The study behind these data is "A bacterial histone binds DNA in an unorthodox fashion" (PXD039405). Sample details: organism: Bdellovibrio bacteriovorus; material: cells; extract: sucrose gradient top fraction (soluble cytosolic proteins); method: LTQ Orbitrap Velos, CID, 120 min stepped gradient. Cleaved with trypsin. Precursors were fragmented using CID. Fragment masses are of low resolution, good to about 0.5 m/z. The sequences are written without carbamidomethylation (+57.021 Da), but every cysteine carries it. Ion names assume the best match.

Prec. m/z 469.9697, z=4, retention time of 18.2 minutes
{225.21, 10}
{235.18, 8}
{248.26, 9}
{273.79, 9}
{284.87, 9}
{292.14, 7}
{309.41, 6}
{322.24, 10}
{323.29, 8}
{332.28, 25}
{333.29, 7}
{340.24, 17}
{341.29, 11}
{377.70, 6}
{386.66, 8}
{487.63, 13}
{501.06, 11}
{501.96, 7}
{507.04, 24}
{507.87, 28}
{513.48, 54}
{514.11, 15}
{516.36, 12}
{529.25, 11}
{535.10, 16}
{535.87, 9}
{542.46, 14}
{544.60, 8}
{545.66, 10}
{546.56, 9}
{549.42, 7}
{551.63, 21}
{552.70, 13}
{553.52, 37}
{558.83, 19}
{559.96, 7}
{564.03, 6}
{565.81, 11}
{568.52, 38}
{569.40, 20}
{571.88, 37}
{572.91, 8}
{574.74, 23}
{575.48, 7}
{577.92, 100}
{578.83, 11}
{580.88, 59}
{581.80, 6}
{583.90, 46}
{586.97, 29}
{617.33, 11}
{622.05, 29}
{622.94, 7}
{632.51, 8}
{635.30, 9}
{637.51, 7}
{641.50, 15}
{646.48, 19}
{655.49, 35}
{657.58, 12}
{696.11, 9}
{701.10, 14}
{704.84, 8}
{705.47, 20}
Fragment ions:
332.28: y4+
568.52: y6+ +VH
705.47: y7+ +H
553.52: y11++
622.05: y12++ +H
657.58: y13++ +A
701.10: y14++ +S
513.48: y15+++ +H
580.88: y17+++ +SD
225.21: b2+ +HS
340.24: b3+ +D
635.30: b6+ +HSA
507.87: b9++ +HNQ
586.97: b11++ +SA
655.49: b12++ +H
704.84: b13++ +V
322.24: b3-H2O+
617.33: b6-H2O+
577.92: b17+++ or b11-H2O++
Best candidate: HSDHSAHNQSAHVHGAGK (0.99)
Mods: none; Calculated monoisotopic mass: 1875.8473 Da; Error: +1.3 ppm; Backbone bonds with an ion: 12 of 17; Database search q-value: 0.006; Observed mass: 1875.850 Da